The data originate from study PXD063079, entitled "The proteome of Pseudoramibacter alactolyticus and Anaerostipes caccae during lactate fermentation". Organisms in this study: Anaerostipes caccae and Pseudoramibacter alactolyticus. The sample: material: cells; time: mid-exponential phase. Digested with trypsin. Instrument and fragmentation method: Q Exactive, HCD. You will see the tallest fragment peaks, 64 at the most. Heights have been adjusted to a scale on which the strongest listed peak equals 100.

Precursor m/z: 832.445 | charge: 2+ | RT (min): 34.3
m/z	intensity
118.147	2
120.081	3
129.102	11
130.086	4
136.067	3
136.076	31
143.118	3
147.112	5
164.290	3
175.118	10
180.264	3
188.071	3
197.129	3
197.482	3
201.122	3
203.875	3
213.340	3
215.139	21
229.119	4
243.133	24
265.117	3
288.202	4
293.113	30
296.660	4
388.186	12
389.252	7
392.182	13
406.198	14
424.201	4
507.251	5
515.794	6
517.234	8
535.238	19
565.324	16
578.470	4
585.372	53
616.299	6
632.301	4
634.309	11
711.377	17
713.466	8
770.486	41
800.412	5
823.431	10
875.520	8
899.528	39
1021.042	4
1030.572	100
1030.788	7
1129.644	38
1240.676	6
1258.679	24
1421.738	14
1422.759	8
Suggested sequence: ELYEVMEGKPVTIR
Probability: 99%
Elemental formula: C74H122N18O23S; Explained intensity: 86%; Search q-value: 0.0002; From protein: Pyruvate, phosphate dikinase (ppdK, B0MAG9); Protein's organism: Anaerostipes caccae
Peaks accounted for: 136.08 imm Y, 175.12 y1, 197.13 internal PV, 201.12 internal VT, 215.14 a2, 229.12 internal EV, 243.13 b2, 265.12 internal YE-CO, 288.20 y2, 293.11 internal YE, 388.19 b3-H2O, 389.25 y3, 392.18 internal YEV, 406.20 b3, 515.79 y9++, 517.23 b4-H2O, 535.24 b4, 565.32 y10++, 585.37 y5, 616.30 b5-H2O, 634.31 b5, 711.38 y12++, 713.47 y6, 770.49 y7, 823.43 prec-H2O++, 899.53 y8, 1030.57 y9, 1129.64 y10, 1240.68 y11-H2O, 1258.68 y11, 1421.74 y12